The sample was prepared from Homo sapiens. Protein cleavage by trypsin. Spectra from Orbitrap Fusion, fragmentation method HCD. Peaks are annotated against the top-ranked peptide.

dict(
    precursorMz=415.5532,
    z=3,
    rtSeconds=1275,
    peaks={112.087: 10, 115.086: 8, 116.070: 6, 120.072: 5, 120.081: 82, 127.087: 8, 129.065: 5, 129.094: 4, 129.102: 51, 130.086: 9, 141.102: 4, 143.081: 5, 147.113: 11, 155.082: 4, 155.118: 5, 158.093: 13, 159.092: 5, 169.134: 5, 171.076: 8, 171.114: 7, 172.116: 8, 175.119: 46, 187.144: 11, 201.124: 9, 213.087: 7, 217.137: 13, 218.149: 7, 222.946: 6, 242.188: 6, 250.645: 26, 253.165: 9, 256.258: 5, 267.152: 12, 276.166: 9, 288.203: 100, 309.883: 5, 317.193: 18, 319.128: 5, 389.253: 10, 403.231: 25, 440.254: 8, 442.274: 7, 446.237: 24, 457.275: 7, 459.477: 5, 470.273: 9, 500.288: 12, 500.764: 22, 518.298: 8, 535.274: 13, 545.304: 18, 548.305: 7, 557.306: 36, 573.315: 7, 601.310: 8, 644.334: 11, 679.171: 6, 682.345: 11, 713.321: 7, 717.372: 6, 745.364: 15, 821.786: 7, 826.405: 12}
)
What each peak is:
175.119  y1 +R
288.203  y2 +L
403.231  y3 +D
500.288  y4 +P
250.645  y4++
557.306  y5 +G
644.334  y6 +S
500.764  y9++ +RAE
201.124  b3++ +MIR
601.310  b5 +AE
745.364  b7 +SG
158.093  y1-NH3
826.405  y8-H2O
548.305  y10-H2O++
217.137  a2
573.315  a5
717.372  a7
127.087  int. GP-CO
155.082  int. GP
213.087  int. PD
470.273  int. IRAE
112.087  immonium R-NH3
Rank 1: MIRAESGPDLR
Certainty: near certain
Not ruled out: -
Chemical formula: C51H89N17O17S; Calculated mass: 1243.6343 Da; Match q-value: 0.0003; From protein: Desmoplakin (DSP, P15924); Taxon: Homo sapiens